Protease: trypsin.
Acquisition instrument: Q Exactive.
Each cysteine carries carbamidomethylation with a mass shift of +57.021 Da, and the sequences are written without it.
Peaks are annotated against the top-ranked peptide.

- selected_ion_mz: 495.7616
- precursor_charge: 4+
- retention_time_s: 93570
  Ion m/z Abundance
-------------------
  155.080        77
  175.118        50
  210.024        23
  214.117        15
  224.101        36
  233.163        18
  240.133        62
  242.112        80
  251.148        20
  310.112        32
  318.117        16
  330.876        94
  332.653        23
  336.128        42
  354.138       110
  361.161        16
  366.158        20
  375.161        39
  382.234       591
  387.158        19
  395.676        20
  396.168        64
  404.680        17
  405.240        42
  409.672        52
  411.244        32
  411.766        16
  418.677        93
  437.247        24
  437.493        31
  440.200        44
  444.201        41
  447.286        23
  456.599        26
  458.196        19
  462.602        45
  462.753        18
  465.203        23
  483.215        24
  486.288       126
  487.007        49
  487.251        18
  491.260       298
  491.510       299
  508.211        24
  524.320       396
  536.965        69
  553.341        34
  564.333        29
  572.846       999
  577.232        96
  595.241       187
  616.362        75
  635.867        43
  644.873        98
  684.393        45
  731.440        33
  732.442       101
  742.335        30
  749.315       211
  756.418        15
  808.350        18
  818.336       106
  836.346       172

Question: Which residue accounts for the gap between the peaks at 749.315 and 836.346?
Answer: The match is serine (S): gap 87.031, residue mass 87.032.

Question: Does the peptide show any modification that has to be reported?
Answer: Negative.

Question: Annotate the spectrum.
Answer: {"175.118": "y1 +R", "553.341": "y5", "411.766": "y7++ +LR", "447.286": "y8++ +A", "330.876": "y9+++ +P", "524.320": "y10++ +G", "572.846": "y11++ +P", "382.234": "y11+++", "616.362": "y12++ +S", "411.244": "y12+++", "644.873": "y13++ +G", "462.602": "y14+++ +P", "354.138": "b3 +DTH", "508.211": "b5 +PG", "595.241": "b6 +S", "749.315": "b8 +PG", "375.161": "b8++", "836.346": "b9 +S", "418.677": "b9++", "564.333": "y11-NH3++", "635.867": "y13-H2O++", "684.393": "y14-H2O++", "756.418": "y16-H2O++", "336.128": "b3-H2O", "577.232": "b6-H2O", "366.158": "b8-H2O++", "818.336": "b9-H2O", "409.672": "b9-H2O++", "458.196": "b10-H2O++", "808.350": "a9", "491.260": "prec-H2O++++", "491.510": "prec-NH3++++", "155.080": "int(PG)", "224.101": "int(PGS-H2O)", "242.112": "int(PGS)", "483.215": "int(PGSPGS)"}

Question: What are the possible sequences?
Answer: DTHPGSPGSPGPALRPLPAR (confidence 0.99)

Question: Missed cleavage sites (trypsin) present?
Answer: There are none.

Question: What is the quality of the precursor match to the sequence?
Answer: Expected m/z 495.7657; deviation -8.3 ppm.